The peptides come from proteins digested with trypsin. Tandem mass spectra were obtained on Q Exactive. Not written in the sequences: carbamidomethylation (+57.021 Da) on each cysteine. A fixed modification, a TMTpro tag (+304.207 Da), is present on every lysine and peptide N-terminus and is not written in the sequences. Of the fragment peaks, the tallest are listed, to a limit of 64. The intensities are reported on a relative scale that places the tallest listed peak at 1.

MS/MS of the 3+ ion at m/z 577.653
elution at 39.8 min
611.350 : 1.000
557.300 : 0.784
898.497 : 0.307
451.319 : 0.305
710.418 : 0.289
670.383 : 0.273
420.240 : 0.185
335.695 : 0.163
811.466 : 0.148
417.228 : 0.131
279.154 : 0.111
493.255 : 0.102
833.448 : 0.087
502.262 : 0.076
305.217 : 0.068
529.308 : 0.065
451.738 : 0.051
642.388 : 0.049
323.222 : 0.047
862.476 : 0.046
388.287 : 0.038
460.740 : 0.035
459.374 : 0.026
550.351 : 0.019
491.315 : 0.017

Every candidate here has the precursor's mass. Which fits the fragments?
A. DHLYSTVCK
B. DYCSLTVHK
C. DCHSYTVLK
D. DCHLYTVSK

Choice A, DHLYSTVCK. b and y ion matches: 13 for A, 2 for B, 2 for C and 2 for D.

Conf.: firm
Identified fragments: 279.154 = b2^2; 335.695 = b3^2; 417.228 = b4^2; 420.240 = b1; 451.319 = y1; 451.738 = b5-H2O^2; 460.740 = b5^2; 502.262 = b6-H2O^2; 529.308 = a2; 557.300 = b2; 611.350 = y2; 642.388 = a3; 670.383 = b3; 710.418 = y3; 811.466 = y4; 833.448 = b4; 898.497 = y5